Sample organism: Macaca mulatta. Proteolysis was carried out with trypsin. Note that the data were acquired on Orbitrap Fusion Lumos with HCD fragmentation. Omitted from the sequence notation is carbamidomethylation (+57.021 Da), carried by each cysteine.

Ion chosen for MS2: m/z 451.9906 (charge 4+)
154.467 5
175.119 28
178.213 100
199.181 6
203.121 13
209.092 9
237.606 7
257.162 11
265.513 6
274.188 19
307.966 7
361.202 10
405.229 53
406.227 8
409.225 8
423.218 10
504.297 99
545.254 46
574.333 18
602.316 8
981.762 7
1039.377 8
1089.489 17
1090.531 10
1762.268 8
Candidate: NKRDTMVEDLVVMVR 90%
Chemical formula: C75H133N23O24S2; Precursor error: -0.1 ppm; Matched intensity: 58%; Bonds covered: 6 of 14; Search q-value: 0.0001; Precursor neutral mass: 1803.933 Da; Order not shown by the fragments: N1-V7, E8-D9, L10-V11
Ions assigned: y1 175.119, y3 2+ 203.121, y2-NH3 257.162, y2 274.188, y3 405.229, b7 2+ 423.218, y4 504.297, b9 2+ 545.254, prec 3+ 602.316, b9 1089.489